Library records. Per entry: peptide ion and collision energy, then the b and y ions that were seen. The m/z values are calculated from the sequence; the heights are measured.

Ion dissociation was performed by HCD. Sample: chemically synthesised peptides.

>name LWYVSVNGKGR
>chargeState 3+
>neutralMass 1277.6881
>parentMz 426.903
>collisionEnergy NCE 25
| mass | Intensity | ion |
| :-: | :-: | :-: |
| 816.469 | 104 | y8 |
| 717.400 | 542 | y7 |
| 630.368 | 83 | y6 |
| 583.309 | 229 | y10^2+ |
| 531.300 | 167 | y5 |
| 490.270 | 1000 | y9^2+ |
| 417.257 | 62 | y4 |
| 408.738 | 292 | y8^2+ |
| 359.204 | 312 | y7^2+ |
| 315.688 | 42 | y6^2+ |
| 300.171 | 271 | b2 |
| 266.154 | 42 | y5^2+ |

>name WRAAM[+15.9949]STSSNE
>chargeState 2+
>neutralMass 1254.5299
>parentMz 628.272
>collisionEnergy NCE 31
| mass | Intensity | ion |
| :-: | :-: | :-: |
| 1108.484 | 290 | b10 |
| 994.441 | 1000 | b9 |
| 907.409 | 760 | b8 |
| 820.377 | 840 | b7 |
| 719.329 | 310 | b6 |
| 632.297 | 790 | b5 |
| 554.746 | 100 | b10^2+ |
| 485.262 | 260 | b4 |
| 410.692 | 160 | b7^2+ |
| 349.135 | 250 | y3 |
| 343.188 | 340 | b2 |
| 316.652 | 150 | b5^2+ |
| 262.103 | 950 | y2 |
| 148.060 | 430 | y1 |

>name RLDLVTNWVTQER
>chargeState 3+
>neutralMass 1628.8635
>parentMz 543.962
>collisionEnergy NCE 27
| mass | Intensity | ion |
| :-: | :-: | :-: |
| 1033.506 | 20 | y8 |
| 998.542 | 120 | b8 |
| 932.458 | 50 | y7 |
| 818.416 | 140 | y6 |
| 812.462 | 390 | b7 |
| 698.420 | 100 | b6 |
| 632.336 | 480 | y5 |
| 599.833 | 20 | b10^2+ |
| 597.372 | 300 | b5 |
| 533.268 | 1000 | y4 |
| 499.775 | 60 | b8^2+ |
| 498.303 | 180 | b4 |
| 432.220 | 100 | y3 |
| 409.711 | 30 | y6^2+ |
| 406.735 | 10 | b7^2+ |
| 385.219 | 40 | b3 |
| 349.713 | 30 | b6^2+ |
| 316.672 | 20 | y5^2+ |
| 304.162 | 40 | y2 |
| 267.138 | 30 | y4^2+ |
| 175.119 | 40 | y1 |

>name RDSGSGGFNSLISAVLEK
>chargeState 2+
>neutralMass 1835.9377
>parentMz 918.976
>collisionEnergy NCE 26
| mass | Intensity | ion |
| :-: | :-: | :-: |
| 1690.839 | 205 | b17 |
| 1565.817 | 51 | y16 |
| 1561.797 | 385 | b16 |
| 1448.713 | 756 | b15 |
| 1349.644 | 397 | b14 |
| 1278.607 | 154 | b13 |
| 1191.575 | 641 | b12 |
| 1078.491 | 333 | b11 |
| 965.407 | 167 | b10 |
| 878.375 | 64 | b9 |
| 845.923 | 410 | b17^2+ |
| 781.402 | 269 | b16^2+ |
| 764.332 | 64 | b8 |
| 759.461 | 179 | y7 |
| 724.860 | 846 | b15^2+ |
| 675.326 | 487 | b14^2+ |
| 646.377 | 680 | y6 |
| 639.807 | 321 | b13^2+ |
| 596.291 | 385 | b12^2+ |
| 559.345 | 167 | y5 |
| 539.749 | 218 | b11^2+ |
| 503.221 | 64 | b5 |
| 488.308 | 410 | y4 |
| 483.207 | 64 | b10^2+ |
| 389.239 | 1000 | y3 |
| 276.155 | 603 | y2 |
| 272.135 | 205 | b2 |
| 147.113 | 564 | y1 |

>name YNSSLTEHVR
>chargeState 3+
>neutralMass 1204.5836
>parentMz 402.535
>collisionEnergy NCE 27
| mass | Intensity | ion |
| :-: | :-: | :-: |
| 928.485 | 30 | y8 |
| 841.453 | 260 | y7 |
| 754.421 | 340 | y6 |
| 641.337 | 1000 | y5 |
| 540.289 | 390 | y4 |
| 521.767 | 190 | y9^2+ |
| 464.746 | 480 | y8^2+ |
| 421.230 | 230 | y7^2+ |
| 411.246 | 350 | y3 |
| 377.714 | 300 | y6^2+ |
| 365.146 | 10 | b3 |
| 321.172 | 230 | y5^2+ |
| 278.114 | 190 | b2 |
| 274.187 | 160 | y2 |
| 270.648 | 20 | y4^2+ |
| 206.127 | 80 | y3^2+ |
| 175.119 | 170 | y1 |

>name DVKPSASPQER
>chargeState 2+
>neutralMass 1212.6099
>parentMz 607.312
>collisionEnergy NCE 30
| mass | Intensity | ion |
| :-: | :-: | :-: |
| 999.522 | 20 | y9 |
| 871.427 | 1000 | y8 |
| 774.374 | 50 | y7 |
| 687.342 | 20 | y6 |
| 616.305 | 20 | y5 |
| 598.320 | 20 | b6 |
| 549.799 | 60 | y10^2+ |
| 529.273 | 20 | y4 |
| 500.265 | 290 | y9^2+ |
| 440.250 | 10 | b4 |
| 436.217 | 120 | y8^2+ |
| 343.198 | 10 | b3 |
| 215.103 | 20 | b2 |
| 175.119 | 20 | y1 |

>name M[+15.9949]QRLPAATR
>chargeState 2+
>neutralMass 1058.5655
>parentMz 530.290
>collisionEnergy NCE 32
| mass | Intensity | ion |
| :-: | :-: | :-: |
| 784.413 | 167 | b7 |
| 628.378 | 500 | y6 |
| 515.294 | 1000 | y5 |
| 175.119 | 667 | y1 |

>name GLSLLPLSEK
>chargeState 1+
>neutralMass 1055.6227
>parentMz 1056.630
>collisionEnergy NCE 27
| mass | Intensity | ion |
| :-: | :-: | :-: |
| 910.524 | 50 | b9 |
| 886.524 | 60 | y8 |
| 799.492 | 30 | y7 |
| 781.482 | 60 | b8 |
| 694.450 | 40 | b7 |
| 686.408 | 90 | y6 |
| 581.366 | 30 | b6 |
| 573.324 | 1000 | y5 |
| 484.313 | 90 | b5 |
| 371.229 | 110 | b4 |
| 363.187 | 30 | y3 |
| 258.145 | 20 | b3 |